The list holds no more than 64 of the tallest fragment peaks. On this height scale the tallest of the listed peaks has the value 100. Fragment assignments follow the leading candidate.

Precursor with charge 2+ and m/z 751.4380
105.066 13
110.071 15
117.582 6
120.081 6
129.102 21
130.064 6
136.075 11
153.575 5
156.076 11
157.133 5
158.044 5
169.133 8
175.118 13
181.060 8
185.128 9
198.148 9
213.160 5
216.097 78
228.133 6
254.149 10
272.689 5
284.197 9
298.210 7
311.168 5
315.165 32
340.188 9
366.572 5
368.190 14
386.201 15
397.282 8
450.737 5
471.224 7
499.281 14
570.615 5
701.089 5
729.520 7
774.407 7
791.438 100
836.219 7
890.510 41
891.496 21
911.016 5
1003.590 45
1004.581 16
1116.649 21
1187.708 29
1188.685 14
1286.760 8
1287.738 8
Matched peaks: 175.118 -> y1 +R, 791.438 -> y7, 890.510 -> y8 +V, 1003.590 -> y9 +L, 1187.708 -> y11 +AL, 216.097 -> b2 +SQ, 315.165 -> b3 +V, 386.201 -> b4 +A, 499.281 -> b5 +L, 774.407 -> y7-NH3, 368.190 -> b4-H2O, 157.133 -> int. AL-CO, 185.128 -> int. AL, 213.160 -> int. LV, 228.133 -> int. QV, 254.149 -> int. PVG, 284.197 -> int. VAL, 298.210 -> int. ALL, 397.282 -> int. VALL, 136.075 -> Y immonium
Proposed peptide: SQVALLVPVGYSLR
Posterior probability: 99%
PTMs: none | Elemental formula: C69H116N18O19 | Calculated monoisotopic mass: 1500.8664 Da | Precursor mass error: -3.3 ppm | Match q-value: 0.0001 | Protein: Putative TonB protein (NITMOv2_0910, A0A0K2G8Z7) | Organism: Nitrospira moscoviensis | Order taken from the database: S1-Q2, P8-L13

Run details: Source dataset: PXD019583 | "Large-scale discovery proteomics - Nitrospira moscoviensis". The analysed material came from Nitrospira moscoviensis. The peptides come from proteins digested with trypsin. These spectra were measured on Q Exactive.